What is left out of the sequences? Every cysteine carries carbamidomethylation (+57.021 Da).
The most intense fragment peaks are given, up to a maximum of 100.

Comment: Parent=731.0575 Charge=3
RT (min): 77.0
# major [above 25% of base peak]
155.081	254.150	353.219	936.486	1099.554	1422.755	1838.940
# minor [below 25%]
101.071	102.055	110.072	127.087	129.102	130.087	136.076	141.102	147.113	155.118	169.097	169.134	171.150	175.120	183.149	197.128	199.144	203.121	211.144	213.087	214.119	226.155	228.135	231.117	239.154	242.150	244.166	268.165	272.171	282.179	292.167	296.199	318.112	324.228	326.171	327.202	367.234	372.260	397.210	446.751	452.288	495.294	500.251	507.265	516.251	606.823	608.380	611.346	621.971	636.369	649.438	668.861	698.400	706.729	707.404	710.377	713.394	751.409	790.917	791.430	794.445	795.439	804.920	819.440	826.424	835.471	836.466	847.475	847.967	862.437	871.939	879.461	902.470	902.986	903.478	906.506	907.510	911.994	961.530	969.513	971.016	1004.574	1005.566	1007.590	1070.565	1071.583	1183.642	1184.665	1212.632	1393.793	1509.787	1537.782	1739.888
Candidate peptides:
#1 (+26)-AGVVVMADPLLYGQSTYKPR (prob. 0.90)
Mods: an acetaldehyde adduct on the N-terminus; Error: -0.0 ppm; Intensity explained: 65%; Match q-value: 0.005; Protein match: Cytosol aminopeptidase (S-Lap4, Q95R35); Protein positions: 366-385; Protein's organism: Drosophila melanogaster; Stretches of unproven order: A1-G2, P9-L10, S15-K18
Ions assigned: 101.071 = imm. Q, 127.087 = a(2), 136.076 = imm. Y, 155.081 = b(2), 171.150 = int(VV-CO), 175.120 = y(1), 183.149 = int(PL-CO), 199.144 = int(VV), 203.121 = int(VM-CO), 211.144 = int(PL), 213.087 = int(DP), 226.155 = a(3), 231.117 = int(VM), 254.150 = b(3), 272.171 = y(2), 292.167 = int(YK), 318.112 = int(MAD), 324.228 = int(PLL), 326.171 = int(DPL), 353.219 = b(4), 397.210 = int(ADPL), 452.288 = b(5), 606.823 = y(10)²⁺, 751.409 = y(6), 804.920 = y(14)²⁺, 862.437 = y(7)-NH3, 879.461 = y(7), 936.486 = y(8), 961.530 = b(10)-H2O, 969.513 = y(17)²⁺, 1099.554 = y(9), 1212.632 = y(10), 1422.755 = y(12), 1509.787 = b(15)-H2O, 1537.782 = y(13), 1739.888 = y(15), 1838.940 = y(16)

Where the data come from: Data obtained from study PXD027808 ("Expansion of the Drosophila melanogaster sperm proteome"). Species of origin: Drosophila melanogaster. Sample conditions: strain: w1118; material: sperm from seminal vesicles; time: 7 days old; medium: cornmeal medium. Digestion was done with trypsin. The measurements were made on Q Exactive.